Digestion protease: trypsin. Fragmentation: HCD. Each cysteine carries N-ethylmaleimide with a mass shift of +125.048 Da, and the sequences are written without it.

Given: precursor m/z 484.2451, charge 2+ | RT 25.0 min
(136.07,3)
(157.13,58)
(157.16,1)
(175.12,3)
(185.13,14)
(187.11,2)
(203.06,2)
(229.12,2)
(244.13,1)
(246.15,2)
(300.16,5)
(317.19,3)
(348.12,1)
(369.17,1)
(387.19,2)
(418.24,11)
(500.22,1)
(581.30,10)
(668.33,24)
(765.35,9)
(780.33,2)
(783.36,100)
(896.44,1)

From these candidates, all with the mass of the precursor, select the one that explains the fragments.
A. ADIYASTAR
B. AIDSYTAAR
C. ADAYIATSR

Select B (AIDSYTAAR). Matches among the b and y ions: 5 for A, 11 for B and 2 for C.

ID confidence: almost certain
Ion assignments: imm(Y) at 136.07 | a2 at 157.13 | y1 at 175.12 | b2 at 185.13 | int DS at 203.06 | int ID at 229.12 | int TAA at 244.13 | y2 at 246.15 | b3 at 300.16 | y3 at 317.19 | b4-H2O at 369.17 | b4 at 387.19 | y4 at 418.24 | y5 at 581.30 | y6 at 668.33 | y7-H2O at 765.35 | y7 at 783.36 | y8 at 896.44